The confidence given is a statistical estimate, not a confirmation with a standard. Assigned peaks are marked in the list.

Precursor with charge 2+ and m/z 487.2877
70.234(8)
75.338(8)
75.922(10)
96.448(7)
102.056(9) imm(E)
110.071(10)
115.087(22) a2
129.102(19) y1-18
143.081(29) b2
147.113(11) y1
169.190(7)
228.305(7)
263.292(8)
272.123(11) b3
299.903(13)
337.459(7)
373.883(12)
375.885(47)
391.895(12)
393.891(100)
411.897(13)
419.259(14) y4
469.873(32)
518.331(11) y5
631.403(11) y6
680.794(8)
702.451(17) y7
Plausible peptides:
  AAEALVSGKK (prob. 99%)
PTMs: none
Chemical formula: C42H76N12O14
Calculated monoisotopic mass: 972.5604 Da
Error: +0.5 ppm
Matched intensity: 33%
Backbone bonds with an ion: 6 of 9
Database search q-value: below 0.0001
From protein: Diacylglycerol kinase (BATR1942_10310, A0ABN3ZDK4)
Location: 111-120
Neutral mass: 972.561 Da

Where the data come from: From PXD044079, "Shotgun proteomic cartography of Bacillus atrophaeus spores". Derived from Bacillus atrophaeus ATCC 9372. The sample: strain: ATCC 9372; material: spores; extract: SDS-PAGE single band, trypsin digest. The proteins underwent trypsin digestion. The measurements were made on Q Exactive HF.